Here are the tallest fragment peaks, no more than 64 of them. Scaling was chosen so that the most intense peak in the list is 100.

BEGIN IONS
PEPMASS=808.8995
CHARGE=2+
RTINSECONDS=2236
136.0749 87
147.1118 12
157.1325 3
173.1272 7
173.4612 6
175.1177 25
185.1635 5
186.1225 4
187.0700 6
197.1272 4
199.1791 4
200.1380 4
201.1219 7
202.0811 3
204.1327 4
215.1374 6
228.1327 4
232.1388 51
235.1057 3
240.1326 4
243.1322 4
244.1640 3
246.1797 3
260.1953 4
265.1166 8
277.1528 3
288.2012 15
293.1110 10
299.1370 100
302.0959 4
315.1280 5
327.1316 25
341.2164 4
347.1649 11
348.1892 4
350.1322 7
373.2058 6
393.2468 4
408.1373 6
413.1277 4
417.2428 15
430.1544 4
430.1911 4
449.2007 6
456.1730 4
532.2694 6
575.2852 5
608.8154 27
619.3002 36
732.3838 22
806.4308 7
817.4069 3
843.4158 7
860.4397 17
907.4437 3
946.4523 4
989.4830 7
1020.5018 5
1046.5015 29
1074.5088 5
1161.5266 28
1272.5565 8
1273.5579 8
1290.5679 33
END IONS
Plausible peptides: {"ISDGGIQEEISQGAGR": "very likely, 85%"}
Modified residues: none; Elemental formula: C65H109N21O27; Calculated mass: 1615.7802 Da; Matched intensity: 14%; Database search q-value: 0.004
Fragment annotation: 175.12 -> y1; 232.14 -> y2; 575.29 -> y6; 817.41 -> y8; 946.45 -> y9; 1074.51 -> y10; 201.12 -> b2; 430.19 -> b5; 173.13 -> a2

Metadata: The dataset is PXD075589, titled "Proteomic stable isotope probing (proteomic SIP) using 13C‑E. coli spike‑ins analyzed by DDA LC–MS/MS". The sample: organism: mouse gut microbiome with Escherichia coli spike-in; material: feces peptides spiked with E. coli peptides; treatment: 13C-labeled E. coli peptide spike-in; dose: 50 atom% 13C. Protease used: trypsin. Acquired on Orbitrap Fusion with HCD.